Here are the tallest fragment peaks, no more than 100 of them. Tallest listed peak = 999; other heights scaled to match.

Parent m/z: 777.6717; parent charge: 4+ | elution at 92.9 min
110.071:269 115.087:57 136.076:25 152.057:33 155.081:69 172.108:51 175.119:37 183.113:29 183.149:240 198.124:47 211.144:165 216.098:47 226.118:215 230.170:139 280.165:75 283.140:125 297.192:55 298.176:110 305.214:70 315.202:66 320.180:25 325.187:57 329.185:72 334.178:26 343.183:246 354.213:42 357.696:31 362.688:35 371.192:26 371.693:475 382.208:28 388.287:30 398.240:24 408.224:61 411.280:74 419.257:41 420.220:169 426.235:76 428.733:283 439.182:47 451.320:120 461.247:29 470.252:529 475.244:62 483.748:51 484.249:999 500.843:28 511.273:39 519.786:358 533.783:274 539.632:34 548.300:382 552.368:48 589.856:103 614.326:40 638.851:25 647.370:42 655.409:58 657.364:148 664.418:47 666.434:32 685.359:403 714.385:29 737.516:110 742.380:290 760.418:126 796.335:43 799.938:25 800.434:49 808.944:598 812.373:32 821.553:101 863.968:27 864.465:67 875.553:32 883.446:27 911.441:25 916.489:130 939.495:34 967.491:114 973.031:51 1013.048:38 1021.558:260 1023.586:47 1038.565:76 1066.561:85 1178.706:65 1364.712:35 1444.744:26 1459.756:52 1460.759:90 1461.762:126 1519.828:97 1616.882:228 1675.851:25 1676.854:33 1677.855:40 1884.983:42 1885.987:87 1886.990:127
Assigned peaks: y1 +K[+304.2071] = 451.320, y2 +T = 552.368, y4 +RL = 821.553, y4^2 = 411.280, y7 +ELD = 1178.706, y7^2 = 589.856, y8^2 +D = 647.370, y10 +PE = 1519.828, y10^2 = 760.418, y11 +P = 1616.882, y11^2 = 808.944, y11^3 = 539.632, y13^2 +SQ = 916.489, y14^2 +L = 973.031, y15^2 +P = 1021.558, b2 +[+304.2071]-GG = 419.257, b3 +E = 548.300, b4 +H = 685.359, b4^2 = 343.183, b5 +G = 742.380, b5^2 = 371.693, b6^2 +P = 420.220, b7 +Q = 967.491, b7^2 = 484.249, b8 +V = 1066.561, b8^2 = 533.783, b10^2 +PL = 638.851, y11-18^2 = 799.938, y11-17^2 = 800.434, y12-18^2 = 863.968, y12-17^2 = 864.465, y15-17^2 = 1013.048, y22-18^2 = 1364.712, b4-18^2 = 334.178, b5-18^2 = 362.688, b7-18^2 = 475.244, a4 = 657.364, a5 = 714.385, a7 = 939.495, a8 = 1038.565, internal GP = 155.081, internal PL-28 = 183.149, internal PQ-28 = 198.124, internal PL = 211.144, internal SQ = 216.098, internal PQ = 226.118, internal PLS-18 = 280.165, internal GPQ = 283.140, internal PLS = 298.176, internal PQV = 325.187, internal GPQV = 382.208, internal PLSQ = 426.235, internal PPED = 439.182, H immonium = 110.071, tag ion = 305.214
Best hit: [+304.2071]-GGEHGPQVPLSQPPEDELDRLTK[+304.2071]
Conf.: very strong, 99%
PTMs: a TMTpro tag on the N-terminus and a TMTpro tag on K23
Molecular formula: C123[13C]14H221N33[15N]4O44
Theoretical neutral mass: 3106.6544 Da
Mass error: +1.1 ppm
Backbone bonds with an ion: 16 of 22
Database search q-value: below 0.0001
Protein: Thyroid receptor-interacting protein 6 (TRIP6, Q15654)
Position in protein: 239-261
Species: Homo sapiens
Measured neutral mass: 3106.658 Da
Residues the ladder does not order: G1-G2, S11-Q12, P14-E15, E17-D19, R20-L21

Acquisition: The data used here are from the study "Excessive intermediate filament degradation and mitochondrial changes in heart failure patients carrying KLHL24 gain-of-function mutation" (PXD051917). Taxonomy: Homo sapiens. The proteins underwent trypsin digestion. Fragmentation was carried out by HCD, with Orbitrap Exploris 480 as the instrument.